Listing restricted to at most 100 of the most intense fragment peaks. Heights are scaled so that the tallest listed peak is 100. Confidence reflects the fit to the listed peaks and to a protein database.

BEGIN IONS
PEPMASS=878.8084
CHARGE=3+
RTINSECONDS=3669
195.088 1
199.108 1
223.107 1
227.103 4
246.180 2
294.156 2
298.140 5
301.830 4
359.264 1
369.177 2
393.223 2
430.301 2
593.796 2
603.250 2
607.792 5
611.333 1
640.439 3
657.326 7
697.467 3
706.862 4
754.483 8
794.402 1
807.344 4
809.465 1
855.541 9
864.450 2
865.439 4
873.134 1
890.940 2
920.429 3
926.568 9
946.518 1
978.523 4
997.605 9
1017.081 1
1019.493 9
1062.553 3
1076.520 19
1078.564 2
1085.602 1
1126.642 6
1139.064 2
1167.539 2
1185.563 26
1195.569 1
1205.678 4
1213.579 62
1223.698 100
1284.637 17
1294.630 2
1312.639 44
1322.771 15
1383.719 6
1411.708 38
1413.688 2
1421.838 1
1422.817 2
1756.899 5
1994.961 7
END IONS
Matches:
#1 YSGASHGFIVGHVVPEAATGGPIALVK | confident
Modified residues: none | Formula: C121H188N32O34 | Intensity explained: 80% | Backbone bonds with an ion: 18 of 26 | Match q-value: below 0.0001 | Protein: dihydroxy-acid dehydratase (SMACR_02039, A0A8S8ZSF6) | Protein's organism: Sordaria macrospora | Measured neutral mass: 2633.403 Da | Residues the ladder does not order: Y1-H6, G7-F8, P22-I23, V26-K27
Identified fragments: 246.180 = y2; 359.264 = y3; 430.301 = y4; 640.439 = y6; 697.467 = y7; 754.483 = y8; 855.541 = y9; 926.568 = y10; 997.605 = y11; 1126.642 = y12; 1223.698 = y13; 1322.771 = y14; 1421.838 = y15; 603.250 = b6; 807.344 = b8; 920.429 = b9; 1019.493 = b10; 1076.520 = b11; 1213.579 = b12; 1312.639 = b13; 1411.708 = b14; 1994.961 = b21; 1205.678 = y13-H2O; 1195.569 = b12-H2O; 1294.630 = b13-H2O; 223.107 = a2; 1383.719 = a14; 873.134 = precursor-NH3+++; 195.088 = int. HG; 199.108 = int. PE-CO; 227.103 = int. PE; 294.156 = int. VGH; 298.140 = int. PEA; 369.177 = int. PEAA; 393.223 = int. VGHV

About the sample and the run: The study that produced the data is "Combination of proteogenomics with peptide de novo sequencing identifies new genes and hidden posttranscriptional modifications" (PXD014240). The sample comes from Sordaria macrospora. The digest was prepared with trypsin.